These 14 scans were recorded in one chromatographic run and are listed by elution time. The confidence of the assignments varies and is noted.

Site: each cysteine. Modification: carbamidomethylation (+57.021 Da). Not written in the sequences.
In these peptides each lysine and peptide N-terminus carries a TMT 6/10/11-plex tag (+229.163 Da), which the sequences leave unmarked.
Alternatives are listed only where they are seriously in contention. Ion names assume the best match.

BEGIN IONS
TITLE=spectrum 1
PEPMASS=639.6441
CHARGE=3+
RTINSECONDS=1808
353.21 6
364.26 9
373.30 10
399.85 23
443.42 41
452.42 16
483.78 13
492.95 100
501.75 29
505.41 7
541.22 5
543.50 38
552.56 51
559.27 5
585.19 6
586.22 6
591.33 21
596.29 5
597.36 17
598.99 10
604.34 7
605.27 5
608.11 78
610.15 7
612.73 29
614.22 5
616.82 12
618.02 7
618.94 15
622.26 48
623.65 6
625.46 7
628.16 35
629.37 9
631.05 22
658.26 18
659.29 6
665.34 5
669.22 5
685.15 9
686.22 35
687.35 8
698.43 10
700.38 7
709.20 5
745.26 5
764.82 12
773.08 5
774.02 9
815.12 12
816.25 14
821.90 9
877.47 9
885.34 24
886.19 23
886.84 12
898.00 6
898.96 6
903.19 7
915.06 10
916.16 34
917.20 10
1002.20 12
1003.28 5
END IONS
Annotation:
mz,ion
559.27,b4
658.26,b5 +V
745.26,b6 +S
816.25,b7 +A
452.42,b8²⁺ +S
501.75,b9²⁺ +V
543.50,b10²⁺ +T(-18.01)
608.11,b11²⁺ +E
700.38,b13²⁺ +GQ
764.82,b14²⁺ +Q
821.90,b15²⁺ +N
541.22,b4-H2O
443.42,b8-H2O²⁺
492.95,b9-H2O²⁺
598.99,b11-H2O²⁺
659.29,b5+i
ID: GQGSVSASVT(-18.01)EGQQNEQ, probability 25%; or GQGSVSASVTE(-18.01)GQQNEQ, probability 5%; or something unlisted, probability 70%
Observed mass: 1915.910 Da

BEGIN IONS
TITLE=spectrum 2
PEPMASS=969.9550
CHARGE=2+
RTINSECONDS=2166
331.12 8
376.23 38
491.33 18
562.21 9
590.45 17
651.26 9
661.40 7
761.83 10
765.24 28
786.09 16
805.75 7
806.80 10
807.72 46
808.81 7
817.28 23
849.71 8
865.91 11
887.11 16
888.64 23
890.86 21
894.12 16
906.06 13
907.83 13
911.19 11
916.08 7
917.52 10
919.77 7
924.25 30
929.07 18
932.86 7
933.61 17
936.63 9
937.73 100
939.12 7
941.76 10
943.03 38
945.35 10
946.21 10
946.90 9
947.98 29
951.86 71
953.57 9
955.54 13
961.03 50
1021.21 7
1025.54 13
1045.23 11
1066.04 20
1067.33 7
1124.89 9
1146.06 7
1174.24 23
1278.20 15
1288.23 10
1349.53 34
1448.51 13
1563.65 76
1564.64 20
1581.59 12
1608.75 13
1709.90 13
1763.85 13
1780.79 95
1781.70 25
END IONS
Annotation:
mz,ion
376.23,y1 +K
651.26,y3 +CD
765.24,y4 +N
1349.53,y10
1608.75,y12 +CV
331.12,b1 +T
590.45,b3 +CV
661.40,b4 +A
1045.23,b8
1174.24,b9 +E
1563.65,b12 +NCD
562.21,a3
491.33,y2 or b2
1448.51,y11 or b11
961.03,p-H2O²⁺
1564.64,b12+i
ID: TCVAD(-18.01)ESAENCDK, probability 70%; or TCVADE(-18.01)SAENCDK, probability 20%
Observed mass: 1937.895 Da

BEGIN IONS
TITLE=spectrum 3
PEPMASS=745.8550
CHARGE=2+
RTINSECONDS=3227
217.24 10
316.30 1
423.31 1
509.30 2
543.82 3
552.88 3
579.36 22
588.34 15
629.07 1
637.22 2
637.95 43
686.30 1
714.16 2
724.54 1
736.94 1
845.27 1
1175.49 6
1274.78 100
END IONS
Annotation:
mz,ion
217.24,y2 +PT
316.30,y3 +V
714.16,b5
1175.49,b10
1274.78,b11 +V
ID: TGDPNMGDSAVPT, probability 90%
Formula: C58[13C]4H100N15[15N]O24S
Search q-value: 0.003
Observed mass: 1489.695 Da
Specificity: one end was not made by the enzyme

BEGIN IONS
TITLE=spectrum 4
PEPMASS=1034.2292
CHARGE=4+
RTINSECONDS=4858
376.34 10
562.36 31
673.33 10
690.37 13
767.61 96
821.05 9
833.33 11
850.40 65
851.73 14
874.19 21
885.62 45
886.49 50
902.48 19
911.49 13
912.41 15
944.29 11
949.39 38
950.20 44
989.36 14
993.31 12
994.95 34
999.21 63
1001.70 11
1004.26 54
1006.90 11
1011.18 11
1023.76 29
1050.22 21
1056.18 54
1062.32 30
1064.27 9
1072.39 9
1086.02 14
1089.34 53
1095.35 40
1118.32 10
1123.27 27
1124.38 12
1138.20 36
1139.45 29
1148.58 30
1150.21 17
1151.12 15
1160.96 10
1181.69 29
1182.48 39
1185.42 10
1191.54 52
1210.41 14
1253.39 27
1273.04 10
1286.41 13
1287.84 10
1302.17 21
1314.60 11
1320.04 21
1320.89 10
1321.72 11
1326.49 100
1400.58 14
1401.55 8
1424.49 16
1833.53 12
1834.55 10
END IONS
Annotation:
mz,ion
376.34,y1 +K
690.37,y4 +QGE
850.40,y5 +C
949.39,y6 +V
1123.27,y8 +SS
1286.41,y9 +Y
1400.58,y10 +N
1833.53,y13 +CCI
1182.48,y16²⁺ +KGD
999.21,y19³⁺ +CKD
1273.04,y26³⁺
1138.20,b8
767.61,b14³⁺
874.19,b16³⁺ +CC
1424.49,b18²⁺ +IN
1004.26,b19³⁺ +Y
1062.32,b21³⁺ +SS
1095.35,b22³⁺ +V
1148.58,b23³⁺ +C
1191.54,b24³⁺ +Q
1210.41,b25³⁺ +G
1253.39,b26³⁺ +E
673.33,y4-NH3
833.33,y5-NH3
562.36,y3 or a3
1124.38,y8+i
1401.55,y10+i
1834.55,y13+i
ID: SLCACSDDCKDKGDCCINYSSVCQGEK picked at isotope +1, probability 40%; or SLCACSDDCKDKGDCCIN(+0.98)YSSVCQGEK, probability 30%; or something unlisted, probability 30%
Observed mass: 4132.888 Da (M+1 peak)

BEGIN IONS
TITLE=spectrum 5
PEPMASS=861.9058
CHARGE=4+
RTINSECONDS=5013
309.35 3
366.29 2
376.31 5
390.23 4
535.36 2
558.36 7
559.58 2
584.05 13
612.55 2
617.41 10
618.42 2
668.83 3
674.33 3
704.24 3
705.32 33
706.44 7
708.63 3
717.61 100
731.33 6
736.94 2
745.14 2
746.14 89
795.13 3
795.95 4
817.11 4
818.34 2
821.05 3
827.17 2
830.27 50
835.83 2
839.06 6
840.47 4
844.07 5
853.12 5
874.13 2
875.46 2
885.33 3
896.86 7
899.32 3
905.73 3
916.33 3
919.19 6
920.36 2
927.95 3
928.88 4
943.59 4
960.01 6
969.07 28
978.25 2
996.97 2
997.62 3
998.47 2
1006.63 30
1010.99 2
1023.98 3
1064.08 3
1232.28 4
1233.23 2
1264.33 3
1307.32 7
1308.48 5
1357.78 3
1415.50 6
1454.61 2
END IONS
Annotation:
mz,ion
376.31,y1 +K
617.41,y4 +P(+15.99)GA
674.33,y5 +G
366.29,y6²⁺ +G
535.36,y10²⁺
584.05,y11²⁺ +P
717.61,y14²⁺ +PP(+15.99)G
746.14,y15²⁺ +G
839.06,y17²⁺ +SV
1010.99,y20²⁺ +TQD
390.23,b1 +C
558.36,b3 +PA
705.32,b4 +F
1006.63,b16²⁺
1357.78,b24²⁺
969.07,b15-H2O²⁺
618.42,y4+i
706.44,b4+i
ID: CPAFPNSCTCTQDSVGPP(+15.99)GPP(+15.99)GPAGGP(+15.99)GAK, probability 70%; or something unlisted, probability 30%
Observed mass: 3443.594 Da

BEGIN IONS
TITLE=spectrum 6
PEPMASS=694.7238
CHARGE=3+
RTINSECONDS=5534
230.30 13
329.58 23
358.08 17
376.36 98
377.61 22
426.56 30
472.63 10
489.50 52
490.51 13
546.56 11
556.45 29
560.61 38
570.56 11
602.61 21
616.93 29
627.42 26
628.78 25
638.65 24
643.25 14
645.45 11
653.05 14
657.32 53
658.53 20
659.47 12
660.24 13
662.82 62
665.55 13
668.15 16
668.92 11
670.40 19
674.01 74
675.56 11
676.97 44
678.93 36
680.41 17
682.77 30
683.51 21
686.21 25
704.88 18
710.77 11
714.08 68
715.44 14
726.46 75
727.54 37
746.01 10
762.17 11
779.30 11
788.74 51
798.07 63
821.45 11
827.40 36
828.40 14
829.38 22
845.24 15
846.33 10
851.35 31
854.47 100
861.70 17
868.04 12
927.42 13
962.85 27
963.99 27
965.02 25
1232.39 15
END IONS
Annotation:
mz,ion
376.36,y1 +K
489.50,y2 +L
560.61,y3 +A
657.32,y4 +P
829.38,y6 +DG
628.78,y11²⁺
678.93,y12²⁺ +T
556.45,b3 +QVV
726.46,b5 +AV
827.40,b6 +T
570.56,b10²⁺
762.17,b14²⁺
788.74,b15-H2O²⁺
358.08,b1 or y5²⁺
627.42,b4 or b11²⁺
490.51,y2+i
727.54,b5+i
828.40,b6+i
ID: QVVAVTGD(-18.01)GTNDGPALK, probability 50%; or QVVAVTGDGT(-18.01)NDGPALK, probability 25%; or QVVAVT(-18.01)GDGTNDGPALK, probability 5%; or something unlisted, probability 20%
Observed mass: 2081.150 Da

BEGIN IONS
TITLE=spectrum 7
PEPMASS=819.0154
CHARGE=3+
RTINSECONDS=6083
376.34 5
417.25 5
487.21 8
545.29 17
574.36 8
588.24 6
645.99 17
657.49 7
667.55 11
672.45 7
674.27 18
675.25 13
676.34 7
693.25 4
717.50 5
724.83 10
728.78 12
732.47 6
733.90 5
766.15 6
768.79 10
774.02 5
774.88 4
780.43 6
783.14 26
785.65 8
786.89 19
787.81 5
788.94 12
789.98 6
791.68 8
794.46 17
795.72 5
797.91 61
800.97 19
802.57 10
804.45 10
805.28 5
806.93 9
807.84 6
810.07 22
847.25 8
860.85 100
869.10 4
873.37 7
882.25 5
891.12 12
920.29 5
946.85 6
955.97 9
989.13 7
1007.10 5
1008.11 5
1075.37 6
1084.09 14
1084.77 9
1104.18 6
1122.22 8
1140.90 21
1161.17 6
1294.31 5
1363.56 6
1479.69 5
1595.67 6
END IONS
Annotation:
mz,ion
417.25,y3 +EIR
545.29,y4 +Q
674.27,y5 +E
860.85,y6 +W
891.12,y15²⁺
487.21,b2 +AW
574.36,b3 +S
732.47,b5 +TG
847.25,b6 +D
1122.22,b8 +CD
1294.31,b10 +N(+0.98)G
733.90,b12²⁺ +GD
1595.67,b13 +E
797.91,b13²⁺
955.97,b15²⁺ +WE
1084.77,b17²⁺ +QE
1140.90,b18²⁺ +I
946.85,b15-H2O²⁺
1075.37,b17-H2O²⁺
667.55,y11²⁺ or b11-H2O²⁺
724.83,y12²⁺ or b12-H2O²⁺
ID: AWSTGDCDN(+0.98)GGDEWEQEIR, probability 95%
Formula: C99[13C]4H148N27[15N]O40S
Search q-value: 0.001
Observed mass: 2454.024 Da

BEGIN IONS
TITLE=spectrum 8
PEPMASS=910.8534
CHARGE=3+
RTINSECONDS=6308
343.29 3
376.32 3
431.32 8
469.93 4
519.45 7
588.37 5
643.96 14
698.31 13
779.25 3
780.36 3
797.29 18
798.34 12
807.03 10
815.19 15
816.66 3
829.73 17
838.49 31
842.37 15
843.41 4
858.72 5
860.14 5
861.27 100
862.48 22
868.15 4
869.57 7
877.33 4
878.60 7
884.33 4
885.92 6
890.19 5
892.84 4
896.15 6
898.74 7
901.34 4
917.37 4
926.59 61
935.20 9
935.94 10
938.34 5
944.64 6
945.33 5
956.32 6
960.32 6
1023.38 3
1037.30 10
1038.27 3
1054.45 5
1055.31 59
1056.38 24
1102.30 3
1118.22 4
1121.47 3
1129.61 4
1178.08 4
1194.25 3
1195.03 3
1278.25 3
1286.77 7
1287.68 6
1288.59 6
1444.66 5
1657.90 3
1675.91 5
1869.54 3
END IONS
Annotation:
mz,ion
376.32,y1 +K
842.37,y5
1286.77,y7 +SK
643.96,y7²⁺
815.19,y10²⁺ +PMN
858.72,y11²⁺ +S
343.29,b1 +L
901.34,b6
1444.66,b11
945.33,b13²⁺ +SK
1178.08,b17²⁺
935.94,b13-H2O²⁺
843.41,y5+i
1287.68,y7+i
ID: LLQTTN(+0.98)NSPMNSKPQQIK, probability 50%; or LLQTTNNSPMN(+0.98)SKPQQIK, probability 15%; or LLQTTNN(+0.98)SPMNSKPQQIK, probability 10%; or LLQ(+0.98)TTNNSPMNSKPQQIK, probability 5%; or something unlisted, probability 20%
Observed mass: 2729.538 Da

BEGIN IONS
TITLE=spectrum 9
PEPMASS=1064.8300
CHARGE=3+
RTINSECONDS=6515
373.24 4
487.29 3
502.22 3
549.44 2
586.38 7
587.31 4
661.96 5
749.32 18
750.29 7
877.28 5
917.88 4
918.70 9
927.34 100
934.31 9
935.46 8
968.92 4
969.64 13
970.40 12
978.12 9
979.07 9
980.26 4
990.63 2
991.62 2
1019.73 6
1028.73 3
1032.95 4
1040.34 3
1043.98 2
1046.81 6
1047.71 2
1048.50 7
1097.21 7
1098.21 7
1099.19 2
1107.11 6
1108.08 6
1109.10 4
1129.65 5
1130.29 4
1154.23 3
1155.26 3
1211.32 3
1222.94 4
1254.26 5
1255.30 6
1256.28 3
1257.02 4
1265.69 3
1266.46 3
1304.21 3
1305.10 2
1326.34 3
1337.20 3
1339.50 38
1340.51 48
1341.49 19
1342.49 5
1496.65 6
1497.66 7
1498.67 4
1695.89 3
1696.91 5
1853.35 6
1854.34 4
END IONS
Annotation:
mz,ion
373.24,y3 +PTR
502.22,y4 +E
877.28,y7 +QSC
978.12,y8 +T
1254.26,y10 +FE
1496.65,y13 +GNA
927.34,y16²⁺ +PCV
1129.65,y20²⁺
487.29,b3 +SVA
586.38,b4 +V
934.31,b7 +YGQ
1211.32,b10 +YGG
1339.50,b11 +Q
969.64,b17²⁺
1265.69,b22²⁺
918.70,y16-NH3²⁺
749.32,b5 or y6
587.31,b4+i
1497.66,y13+i
ID: SVAVYGQYGGQPCVGNAFETQSCEPTR picked at isotope +1, probability 55%; or SVAVYGQYGGQPCVGN(+0.98)AFETQSCEPTR, probability 25%; or something unlisted, probability 20%
Observed mass: 3191.468 Da (M+1 peak)

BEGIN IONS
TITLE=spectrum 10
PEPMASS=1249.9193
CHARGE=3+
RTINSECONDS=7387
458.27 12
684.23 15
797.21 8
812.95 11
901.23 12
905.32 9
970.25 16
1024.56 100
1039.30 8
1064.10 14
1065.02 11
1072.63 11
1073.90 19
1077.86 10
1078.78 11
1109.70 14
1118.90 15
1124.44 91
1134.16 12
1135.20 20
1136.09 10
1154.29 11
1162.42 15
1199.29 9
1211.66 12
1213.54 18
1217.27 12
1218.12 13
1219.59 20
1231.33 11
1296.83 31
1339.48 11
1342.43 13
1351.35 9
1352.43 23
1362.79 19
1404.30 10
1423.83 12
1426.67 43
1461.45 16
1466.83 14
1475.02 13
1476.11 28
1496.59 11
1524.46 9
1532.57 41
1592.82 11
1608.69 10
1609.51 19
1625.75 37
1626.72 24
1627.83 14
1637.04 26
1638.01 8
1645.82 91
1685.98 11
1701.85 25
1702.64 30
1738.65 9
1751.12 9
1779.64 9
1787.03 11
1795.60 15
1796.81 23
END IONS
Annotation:
mz,ion
901.23,y7
1592.82,y13
1362.79,y23²⁺
1426.67,y24²⁺ +E
1476.11,y25²⁺ +P
1532.57,y26²⁺ +L
1701.85,y29²⁺ +IPE
458.27,b2 +DI
684.23,b4 +PE
970.25,b15²⁺
1077.86,b17²⁺ +SE
1342.43,b22²⁺
1423.83,b23²⁺ +Y
1524.46,b25²⁺ +SN
1738.65,b28²⁺ +WNQ
1787.03,b29²⁺ +P
1219.59,y10-NH3
905.32,y15²⁺ or b14²⁺
ID: DIPELPEREEGEGEESELQN(+0.98)TAYSNWNQPR picked at isotope +1, probability 60%; or DIPELPEREEGEGEESELQ(+0.98)NTAYSNWNQPR picked at isotope +1, probability 15%; or DIPELPEREEGEGEESELQNTAYSNWNQPR picked at isotope +2, probability 5%; or something unlisted, probability 20%
Observed mass: 3746.736 Da (M+1 peak)

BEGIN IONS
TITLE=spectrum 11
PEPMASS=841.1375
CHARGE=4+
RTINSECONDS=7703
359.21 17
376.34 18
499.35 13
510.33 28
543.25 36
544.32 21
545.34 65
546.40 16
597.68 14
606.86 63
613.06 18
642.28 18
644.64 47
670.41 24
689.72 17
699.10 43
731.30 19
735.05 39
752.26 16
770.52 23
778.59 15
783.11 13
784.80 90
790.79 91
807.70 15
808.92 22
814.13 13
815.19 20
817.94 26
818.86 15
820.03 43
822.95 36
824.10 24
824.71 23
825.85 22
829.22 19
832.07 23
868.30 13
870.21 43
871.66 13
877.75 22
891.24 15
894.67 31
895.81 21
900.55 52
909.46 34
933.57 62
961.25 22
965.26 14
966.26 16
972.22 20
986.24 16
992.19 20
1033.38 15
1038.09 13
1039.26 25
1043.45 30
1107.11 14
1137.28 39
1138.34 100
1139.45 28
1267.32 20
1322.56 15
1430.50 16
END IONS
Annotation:
mz,ion
545.34,y4
731.30,y6 +SV
891.24,y7 +C
1267.32,y10 +CDT
1430.50,y11 +Y
613.06,b8²⁺
670.41,b9²⁺ +D
735.05,b10²⁺ +E
909.46,b13²⁺ +VLH
606.86,b13³⁺
966.26,b14²⁺ +L
699.10,b15³⁺ +Y
752.26,b16³⁺ +C
790.79,b17³⁺ +D
1322.56,b9-NH3
644.64,b14³⁺ or y5
832.07,b12-H2O²⁺ or y13-H2O²⁺
900.55,b13-H2O²⁺ or b20-H2O³⁺
546.40,y4+i
ID: LGFCQHHDDEVLHLYCDTCSVPICR picked at isotope +1, probability 99%
Formula: C140[13C]4H219N40[15N]O44S4
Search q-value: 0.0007
Observed mass: 3360.521 Da (M+1 peak)

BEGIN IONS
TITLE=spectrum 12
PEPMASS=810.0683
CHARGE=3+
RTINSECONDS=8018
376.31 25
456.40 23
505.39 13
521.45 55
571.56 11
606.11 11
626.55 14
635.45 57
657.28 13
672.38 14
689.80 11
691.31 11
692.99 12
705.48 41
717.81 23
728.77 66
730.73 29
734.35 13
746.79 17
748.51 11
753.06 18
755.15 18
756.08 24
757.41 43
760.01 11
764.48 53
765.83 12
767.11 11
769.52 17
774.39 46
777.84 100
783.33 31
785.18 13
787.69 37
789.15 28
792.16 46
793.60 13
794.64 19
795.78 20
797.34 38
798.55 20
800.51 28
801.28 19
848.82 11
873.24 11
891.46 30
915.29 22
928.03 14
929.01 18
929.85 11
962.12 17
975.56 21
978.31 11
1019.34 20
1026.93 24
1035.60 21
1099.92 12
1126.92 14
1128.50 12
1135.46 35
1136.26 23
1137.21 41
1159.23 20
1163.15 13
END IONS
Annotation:
mz,ion
376.31,y1 +K
505.39,y2 +E
734.35,y4 +QT
635.45,y8²⁺
692.99,y9²⁺ +D
757.41,y10²⁺ +E
1035.60,y15²⁺
800.51,b5
705.48,b10²⁺
571.56,b3 or b8-H2O²⁺
ID: ELVNDDEDIDWVQTEK, carrying a sodium ion in place of a proton (+21.982 Da) at an undetermined site, probability 90%
Observed mass: 2427.183 Da

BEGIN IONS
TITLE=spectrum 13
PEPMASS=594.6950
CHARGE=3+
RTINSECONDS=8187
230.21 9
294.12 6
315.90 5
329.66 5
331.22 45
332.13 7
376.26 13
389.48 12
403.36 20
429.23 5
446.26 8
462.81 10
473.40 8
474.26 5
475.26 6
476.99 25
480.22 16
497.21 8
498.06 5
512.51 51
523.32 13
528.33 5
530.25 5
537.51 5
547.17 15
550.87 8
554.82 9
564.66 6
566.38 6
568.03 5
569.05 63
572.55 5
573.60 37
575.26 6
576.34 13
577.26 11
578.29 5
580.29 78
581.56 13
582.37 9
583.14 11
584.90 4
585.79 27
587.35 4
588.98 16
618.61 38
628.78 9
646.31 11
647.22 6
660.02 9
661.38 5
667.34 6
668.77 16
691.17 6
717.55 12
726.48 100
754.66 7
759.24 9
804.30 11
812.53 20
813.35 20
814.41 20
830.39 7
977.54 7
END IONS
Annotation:
mz,ion
331.22,y3 +GVR
446.26,y4 +N(+0.98)
547.17,y5 +T
646.31,y6 +V
759.24,y7 +L
830.39,y8 +A
977.54,y9 +F
587.35,b1 +K
403.36,b3²⁺ +AF
476.99,b4²⁺ +F
512.51,b5²⁺ +A
569.05,b6²⁺ +L
618.61,b7²⁺ +V
668.77,b8²⁺ +T
726.48,b9²⁺ +N(+0.98)
804.30,b11²⁺ +GV
429.23,y4-NH3
530.25,y5-NH3
660.02,b8-H2O²⁺
717.55,b9-H2O²⁺
588.98,p-H2O³⁺
ID: KAFFALVTN(+0.98)GVR, probability 99%
Formula: C78[13C]8H138N18[15N]2O20
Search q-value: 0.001
Observed mass: 1781.063 Da

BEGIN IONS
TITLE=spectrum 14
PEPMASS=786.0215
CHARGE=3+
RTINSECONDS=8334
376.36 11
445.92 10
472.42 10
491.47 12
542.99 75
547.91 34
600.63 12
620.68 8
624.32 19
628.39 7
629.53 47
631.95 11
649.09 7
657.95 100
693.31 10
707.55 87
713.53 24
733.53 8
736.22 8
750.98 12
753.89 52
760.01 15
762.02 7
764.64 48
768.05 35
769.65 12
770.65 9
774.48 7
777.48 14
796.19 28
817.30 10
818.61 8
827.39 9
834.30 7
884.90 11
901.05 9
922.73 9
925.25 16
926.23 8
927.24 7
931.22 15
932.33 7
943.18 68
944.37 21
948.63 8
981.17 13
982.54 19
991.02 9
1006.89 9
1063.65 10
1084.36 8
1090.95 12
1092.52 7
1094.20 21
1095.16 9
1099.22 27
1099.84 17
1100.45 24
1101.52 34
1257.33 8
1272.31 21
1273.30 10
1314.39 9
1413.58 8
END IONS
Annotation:
mz,ion
624.32,y5
796.19,y7 +N(+0.98)G
943.18,y8 +F
1099.22,y10 +GV
631.95,y11²⁺ +Y
762.02,y13²⁺ +FL
445.92,b2 +SE
834.30,b5 +NNC
981.17,b6 +F
1094.20,b7 +L
1257.33,b8 +Y
1314.39,b9 +G
657.95,b9²⁺
1413.58,b10 +V
707.55,b10²⁺
948.63,b14²⁺
925.25,y8-H2O
542.99,b3-NH3
926.23,y8-H2O+i
944.37,y8+i
1095.16,b7+i
ID: SENNCFLYGVFN(+0.98)GYDGNR, probability 95%
Formula: C100[13C]4H147N26[15N]O34S
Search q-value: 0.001
Observed mass: 2355.043 Da

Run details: The sample comes from Homo sapiens. The digestion used trypsin. How were the spectra acquired? On Orbitrap Fusion, using CID. Low-resolution MS/MS; allow 0.5 m/z on fragment masses.